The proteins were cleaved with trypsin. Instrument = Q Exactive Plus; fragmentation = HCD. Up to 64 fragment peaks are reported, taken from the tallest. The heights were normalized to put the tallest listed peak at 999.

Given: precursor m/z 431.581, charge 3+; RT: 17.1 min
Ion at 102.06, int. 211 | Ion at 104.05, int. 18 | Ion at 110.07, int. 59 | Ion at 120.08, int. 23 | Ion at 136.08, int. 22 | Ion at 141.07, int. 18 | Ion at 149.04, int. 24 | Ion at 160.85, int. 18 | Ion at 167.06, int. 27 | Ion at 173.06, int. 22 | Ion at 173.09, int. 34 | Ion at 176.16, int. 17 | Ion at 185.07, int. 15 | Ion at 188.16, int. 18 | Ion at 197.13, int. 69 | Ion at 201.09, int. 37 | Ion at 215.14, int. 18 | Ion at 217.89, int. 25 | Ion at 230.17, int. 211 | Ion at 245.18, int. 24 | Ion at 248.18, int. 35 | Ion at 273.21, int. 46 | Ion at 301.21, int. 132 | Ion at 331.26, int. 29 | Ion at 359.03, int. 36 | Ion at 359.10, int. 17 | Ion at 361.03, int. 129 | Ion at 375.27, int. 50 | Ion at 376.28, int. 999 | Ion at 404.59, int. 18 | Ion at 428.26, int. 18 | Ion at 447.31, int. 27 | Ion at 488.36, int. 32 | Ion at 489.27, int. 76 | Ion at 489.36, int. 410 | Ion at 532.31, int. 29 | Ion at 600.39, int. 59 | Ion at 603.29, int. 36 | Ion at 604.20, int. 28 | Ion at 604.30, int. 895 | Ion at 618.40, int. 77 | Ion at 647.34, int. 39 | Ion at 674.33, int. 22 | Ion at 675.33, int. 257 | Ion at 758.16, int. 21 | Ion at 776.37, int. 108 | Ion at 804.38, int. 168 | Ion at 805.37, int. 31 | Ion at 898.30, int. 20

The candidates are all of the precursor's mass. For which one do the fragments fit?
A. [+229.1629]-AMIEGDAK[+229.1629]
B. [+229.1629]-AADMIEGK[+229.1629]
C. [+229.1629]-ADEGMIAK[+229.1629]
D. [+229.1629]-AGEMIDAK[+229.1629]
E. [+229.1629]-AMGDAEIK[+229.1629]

Chosen: E ([+229.1629]-AMGDAEIK[+229.1629]). In terms of matched b and y ions, the counts are 3 for A, 2 for B, 3 for C, 3 for D and 9 for E.

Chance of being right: 99%
Fragment annotation: 102.06 -> imm E | 104.05 -> imm M | 173.06 -> internal GD | 173.09 -> internal AE-CO | 201.09 -> internal AE | 230.17 -> cleaved tag | 245.18 -> y2++ | 273.21 -> a1 | 301.21 -> b1 | 376.28 -> y1 | 489.27 -> b3 | 489.36 -> y2 | 600.39 -> y3-H2O | 604.30 -> b4 | 618.40 -> y3 | 647.34 -> a5 | 675.33 -> b5 | 776.37 -> a6 | 804.38 -> b6